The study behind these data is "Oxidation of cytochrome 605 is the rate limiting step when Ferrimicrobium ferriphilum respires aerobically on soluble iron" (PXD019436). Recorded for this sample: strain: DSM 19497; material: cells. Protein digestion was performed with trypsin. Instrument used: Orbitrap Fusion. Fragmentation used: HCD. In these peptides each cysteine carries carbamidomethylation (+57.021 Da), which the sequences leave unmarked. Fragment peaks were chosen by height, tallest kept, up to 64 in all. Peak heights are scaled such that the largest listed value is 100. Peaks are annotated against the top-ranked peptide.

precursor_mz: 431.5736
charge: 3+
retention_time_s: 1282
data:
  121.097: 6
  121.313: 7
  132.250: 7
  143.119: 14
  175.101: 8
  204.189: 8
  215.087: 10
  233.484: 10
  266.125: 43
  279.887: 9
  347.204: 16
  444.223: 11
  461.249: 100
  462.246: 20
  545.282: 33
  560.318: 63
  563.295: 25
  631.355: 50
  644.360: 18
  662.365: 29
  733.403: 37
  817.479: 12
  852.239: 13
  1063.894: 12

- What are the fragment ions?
  266.13  b2
347.20  y3
444.22  y4-NH3
461.25  y4
545.28  b5-H2O
560.32  y5
563.30  b5
631.36  y6
644.36  b6-H2O
662.37  b6
733.40  b7

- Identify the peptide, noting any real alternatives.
    HQPLSVAVNATR (99%)

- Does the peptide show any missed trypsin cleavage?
  None.

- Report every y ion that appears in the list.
  y3, y4, y5 and y6.

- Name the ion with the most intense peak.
  The peak at m/z 461.249 belongs to y4, i.e. the last 4 residues (NATR), charge 1+.

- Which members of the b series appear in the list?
  b2, b5, b6 and b7.